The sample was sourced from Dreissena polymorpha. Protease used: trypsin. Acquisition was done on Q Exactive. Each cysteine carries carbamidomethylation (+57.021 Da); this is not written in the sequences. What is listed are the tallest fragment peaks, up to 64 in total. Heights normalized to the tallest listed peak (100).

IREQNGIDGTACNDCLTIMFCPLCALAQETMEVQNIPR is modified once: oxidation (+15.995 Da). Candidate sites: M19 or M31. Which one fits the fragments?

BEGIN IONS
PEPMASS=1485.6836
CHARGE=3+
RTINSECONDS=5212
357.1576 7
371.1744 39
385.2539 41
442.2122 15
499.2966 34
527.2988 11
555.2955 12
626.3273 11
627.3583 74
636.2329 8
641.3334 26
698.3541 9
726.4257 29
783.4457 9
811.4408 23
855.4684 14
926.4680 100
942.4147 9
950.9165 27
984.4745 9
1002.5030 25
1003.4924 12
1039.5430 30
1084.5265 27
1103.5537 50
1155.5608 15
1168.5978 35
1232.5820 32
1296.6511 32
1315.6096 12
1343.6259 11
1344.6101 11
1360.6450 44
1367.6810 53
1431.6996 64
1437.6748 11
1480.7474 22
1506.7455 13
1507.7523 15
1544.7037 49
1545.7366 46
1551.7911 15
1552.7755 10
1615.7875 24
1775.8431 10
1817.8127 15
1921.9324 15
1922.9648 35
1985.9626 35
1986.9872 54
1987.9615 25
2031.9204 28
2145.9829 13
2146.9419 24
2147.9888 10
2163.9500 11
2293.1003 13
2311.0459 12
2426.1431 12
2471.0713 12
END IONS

Localization to M31 is in line with y_9 at 1103.5537, y_11 at 1360.6450 and y_12 at 1431.6996; localization to M19 is not. The modification resides on M31; written in full, IREQNGIDGTACNDCLTIMFCPLCALAQETM(ox)EVQNIPR.

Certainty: 0.99
Identified fragments: y_3 385.2539; y_4 499.2966; y_5 627.3583; y_6 726.4257; y_7 855.4684; y_8 1002.5030; y_9 1103.5537; y_10 1232.5820; y_11 1360.6450; y_12 1431.6996; y_14 1615.7875; y_15 1775.8431; y_17 1985.9626; y_18 2145.9829; y_19 2293.1003; b_4 527.2988; b_5 641.3334; b_6 698.3541; b_7 811.4408; b_8 926.4680; b_10 1084.5265; b_11 1155.5608; b_12 1315.6096; b_14 1544.7037; b_16 1817.8127; b_18 2031.9204; y_8-H2O 984.4745; y_10-CH4SO 1168.5978; y_11-CH4SO 1296.6511; y_11-NH3 1343.6259; y_23-NH3++ 1367.6810; b_17-H2O++ 950.9165; a_7 783.4457; internal-CPL 371.1744; internal-PLCA 442.2122; internal-PLCAL 555.2955